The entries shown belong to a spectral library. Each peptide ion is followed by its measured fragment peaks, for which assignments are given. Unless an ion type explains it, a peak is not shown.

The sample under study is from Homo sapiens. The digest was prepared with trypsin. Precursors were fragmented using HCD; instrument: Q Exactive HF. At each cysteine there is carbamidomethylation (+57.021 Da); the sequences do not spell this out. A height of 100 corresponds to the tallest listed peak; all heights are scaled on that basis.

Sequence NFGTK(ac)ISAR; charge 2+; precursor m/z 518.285
229.128 [3] = y2-NH3,
234.124 [59] = a2,
245.092 [7] = b2-NH3,
246.157 [5] = y2,
262.118 [13] = b2,
302.109 [3] = b3-NH3,
311.172 [10] = int(GTK(ac)-H2O),
319.139 [4] = b3,
329.181 [4] = int(GTK(ac)),
333.189 [20] = y3,
378.721 [7] = y7-H2O++,
420.192 [26] = b4,
446.272 [28] = y4,
452.256 [7] = y8-H2O++,
616.380 [22] = y5,
717.431 [17] = y6,
756.432 [13] = y7-H2O,
774.446 [100] = y7
Estimated confidence: 0.99